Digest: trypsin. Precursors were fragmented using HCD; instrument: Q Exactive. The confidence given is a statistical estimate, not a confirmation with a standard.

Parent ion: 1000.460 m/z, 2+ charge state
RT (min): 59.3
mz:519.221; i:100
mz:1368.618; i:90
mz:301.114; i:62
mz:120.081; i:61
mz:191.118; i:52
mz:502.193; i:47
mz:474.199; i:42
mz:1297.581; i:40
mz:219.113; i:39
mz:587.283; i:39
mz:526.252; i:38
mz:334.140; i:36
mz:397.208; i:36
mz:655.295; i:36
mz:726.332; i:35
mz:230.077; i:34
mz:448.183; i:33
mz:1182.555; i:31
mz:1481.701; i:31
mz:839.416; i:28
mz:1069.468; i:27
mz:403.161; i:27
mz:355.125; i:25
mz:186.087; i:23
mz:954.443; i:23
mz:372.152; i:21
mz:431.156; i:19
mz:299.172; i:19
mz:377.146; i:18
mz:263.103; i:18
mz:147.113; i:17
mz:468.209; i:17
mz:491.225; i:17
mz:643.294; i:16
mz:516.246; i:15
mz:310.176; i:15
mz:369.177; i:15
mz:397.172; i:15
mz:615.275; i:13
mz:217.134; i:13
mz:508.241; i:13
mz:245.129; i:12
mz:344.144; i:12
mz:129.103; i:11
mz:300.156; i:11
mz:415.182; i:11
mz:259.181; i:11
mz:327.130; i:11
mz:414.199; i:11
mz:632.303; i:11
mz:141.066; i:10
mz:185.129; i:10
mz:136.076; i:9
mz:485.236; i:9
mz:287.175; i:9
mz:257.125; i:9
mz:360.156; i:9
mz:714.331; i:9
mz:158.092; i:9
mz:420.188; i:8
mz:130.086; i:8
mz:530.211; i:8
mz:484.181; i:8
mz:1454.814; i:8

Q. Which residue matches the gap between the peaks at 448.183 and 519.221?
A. The spacing of 71.038 matches alanine (A), whose residue mass is 71.037.

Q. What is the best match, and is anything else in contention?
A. AFDNAIADLDDLAEESYK
Conf.: confident

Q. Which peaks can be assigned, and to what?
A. 147.113 is y1 | 310.176 is y2 | 397.208 is y3 | 526.252 is y4 | 655.295 is y5 | 726.332 is y6 | 839.416 is y7 | 954.443 is y8 | 1069.468 is y9 | 1182.555 is y10 | 1297.581 is y11 | 1368.618 is y12 | 1481.701 is y13 | 219.113 is b2 | 334.140 is b3 | 448.183 is b4 | 519.221 is b5 | 632.303 is b6 | 129.103 is y1-H2O | 130.086 is y1-NH3 | 508.241 is y4-H2O | 431.156 is b4-NH3 | 502.193 is b5-NH3 | 615.275 is b6-NH3 | 191.118 is a2 | 420.188 is a4 | 491.225 is a5 | 158.092 is internal NA-CO | 185.129 is internal AI | 186.087 is internal NA | 230.077 is internal DN | 263.103 is internal FD | 299.172 is internal NAI | 300.156 is internal IAD | 301.114 is internal DNA | 344.144 is internal DLD | 377.146 is internal FDN | 414.199 is internal DNAI | 415.182 is internal ADLD | 120.081 is F immonium | 136.076 is Y immonium

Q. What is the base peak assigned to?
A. m/z 519.221: b5, the first 5 residues (AFDNA), charge 1+.

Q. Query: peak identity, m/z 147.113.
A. The ion observed at m/z 147.113 is y1. It represents the last residue (K), charge 1+.